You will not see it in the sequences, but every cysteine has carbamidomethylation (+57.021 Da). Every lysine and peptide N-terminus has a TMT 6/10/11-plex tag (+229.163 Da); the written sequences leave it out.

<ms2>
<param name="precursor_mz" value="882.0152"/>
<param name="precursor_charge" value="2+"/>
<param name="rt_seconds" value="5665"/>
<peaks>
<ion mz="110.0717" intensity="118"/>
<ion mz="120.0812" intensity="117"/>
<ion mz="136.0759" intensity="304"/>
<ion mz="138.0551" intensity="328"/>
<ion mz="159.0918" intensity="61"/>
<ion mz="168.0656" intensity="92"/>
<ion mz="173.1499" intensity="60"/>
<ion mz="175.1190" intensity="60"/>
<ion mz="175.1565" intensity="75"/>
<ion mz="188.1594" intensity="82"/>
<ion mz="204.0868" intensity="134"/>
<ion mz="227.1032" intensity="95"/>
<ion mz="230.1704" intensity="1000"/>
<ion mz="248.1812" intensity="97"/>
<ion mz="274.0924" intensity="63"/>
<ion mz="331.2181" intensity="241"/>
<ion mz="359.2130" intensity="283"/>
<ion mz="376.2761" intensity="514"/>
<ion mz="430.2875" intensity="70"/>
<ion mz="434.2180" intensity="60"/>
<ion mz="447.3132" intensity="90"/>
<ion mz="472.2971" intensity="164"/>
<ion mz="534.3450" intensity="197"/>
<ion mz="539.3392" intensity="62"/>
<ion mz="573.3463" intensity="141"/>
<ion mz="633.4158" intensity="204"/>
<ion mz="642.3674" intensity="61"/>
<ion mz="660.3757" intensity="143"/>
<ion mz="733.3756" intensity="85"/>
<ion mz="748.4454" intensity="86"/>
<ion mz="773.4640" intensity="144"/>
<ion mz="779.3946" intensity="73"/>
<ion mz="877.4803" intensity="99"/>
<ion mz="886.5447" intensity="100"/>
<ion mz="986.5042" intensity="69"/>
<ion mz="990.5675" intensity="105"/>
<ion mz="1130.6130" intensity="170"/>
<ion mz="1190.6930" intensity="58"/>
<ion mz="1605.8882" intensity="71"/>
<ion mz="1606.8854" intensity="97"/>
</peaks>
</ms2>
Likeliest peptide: ELTSLLEDVSAK
ID confidence: 99%
Mods: only the fixed ones | Elemental formula: C72[13C]8H137N15[15N]2O26 | Calculated monoisotopic mass: 1762.0130 Da | Error: +1.6 ppm | Explained intensity: 64% | Protein's organism: Felis catus | Order not shown by the fragments: none
Matched peaks:
230.1704  intact tag
331.2181  a1
359.2130  b1
376.2761  y1
430.2875  y2-NH3
447.3132  y2
472.2971  b2
534.3450  y3
573.3463  b3
633.4158  y4
642.3674  b4-H2O
660.3757  b4
748.4454  y5
773.4640  b5
877.4803  y6
886.5447  b6
990.5675  y7
1130.6130  b8
1190.6930  y9

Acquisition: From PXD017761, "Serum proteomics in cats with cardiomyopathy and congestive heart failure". Organism: Felis catus. Serum proteins reduced (DTT), alkylated (IAA), acetone-precipitated, trypsin-digested, TMT sixplex labelled with pooled internal standard (126); nanoLC C18 120 min gradient on Q Exactive Plus, positive DDA Top8, HCD. The sample: material: serum. enzyme=trypsin.